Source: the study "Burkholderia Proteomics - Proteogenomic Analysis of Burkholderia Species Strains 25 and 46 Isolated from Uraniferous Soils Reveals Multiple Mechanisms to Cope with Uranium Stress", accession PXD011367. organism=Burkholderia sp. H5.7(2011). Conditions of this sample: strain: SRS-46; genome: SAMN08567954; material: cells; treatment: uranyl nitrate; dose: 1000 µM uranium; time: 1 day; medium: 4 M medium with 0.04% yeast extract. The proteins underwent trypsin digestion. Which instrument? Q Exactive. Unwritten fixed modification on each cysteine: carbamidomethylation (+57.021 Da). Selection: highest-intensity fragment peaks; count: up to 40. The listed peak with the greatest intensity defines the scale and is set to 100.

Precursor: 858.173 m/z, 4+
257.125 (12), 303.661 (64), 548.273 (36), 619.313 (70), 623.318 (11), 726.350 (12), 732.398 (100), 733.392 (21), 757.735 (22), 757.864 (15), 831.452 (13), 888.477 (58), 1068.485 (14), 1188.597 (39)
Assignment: AGQDAVVVLDHTPFYAESGGQVGDQGVLANASTR
Conf.: tentative, 60%
Precursor neutral mass: 3428.663 Da
Identified fragments:
b3	257.125
y5	548.273
y6	619.313
b7-H2O	623.318
y7	732.398
y8	831.452
y9	888.477
y12	1188.597